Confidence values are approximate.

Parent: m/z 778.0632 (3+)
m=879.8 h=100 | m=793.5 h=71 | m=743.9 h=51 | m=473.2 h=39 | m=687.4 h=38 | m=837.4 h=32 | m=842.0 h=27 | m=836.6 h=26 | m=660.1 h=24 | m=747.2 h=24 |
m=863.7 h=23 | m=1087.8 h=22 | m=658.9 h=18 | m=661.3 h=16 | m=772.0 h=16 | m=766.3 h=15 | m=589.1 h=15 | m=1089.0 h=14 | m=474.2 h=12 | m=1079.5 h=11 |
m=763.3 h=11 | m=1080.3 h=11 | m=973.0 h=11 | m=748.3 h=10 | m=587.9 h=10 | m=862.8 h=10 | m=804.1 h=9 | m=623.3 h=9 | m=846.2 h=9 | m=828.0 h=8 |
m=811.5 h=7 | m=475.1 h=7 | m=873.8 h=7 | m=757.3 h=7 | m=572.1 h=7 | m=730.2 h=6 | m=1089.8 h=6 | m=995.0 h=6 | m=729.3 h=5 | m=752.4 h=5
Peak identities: y5 589.1; y6 +A 660.1; y7 +S 747.2; y8 +V 846.2; y19(2+) 879.8; b10(2+) 587.9; b11(2+) +A 623.3; b12(2+) +A 658.9; b13(2+) +G 687.4; b14(2+) +L 743.9; b15(2+) +V 793.5; b16(2+) +S 837.4; b19(2+) +ANS 973.0; b21(2+) +NV 1079.5; y5-NH3 572.1; y7-H2O 729.3; y7-NH3 730.2; p-H2O(3+) 772.0; y7 13C 748.3
Likeliest peptide: [TMT6plex]-SEESMPGGGLAAGLVSANSNVR [fairly high]
Elemental formula: C93[13C]4H163N28[15N]O35S | Precursor mass error: -0.6 ppm | Explained intensity: 62% | Bonds covered: 11 of 21 | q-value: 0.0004 | Protein's organism: Mus musculus

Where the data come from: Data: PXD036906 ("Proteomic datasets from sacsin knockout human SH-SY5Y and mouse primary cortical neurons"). Source species: Mus musculus. Peptides were generated by digestion with trypsin. Acquired with CID fragmentation. Fragment m/z values are accurate only to about 0.5.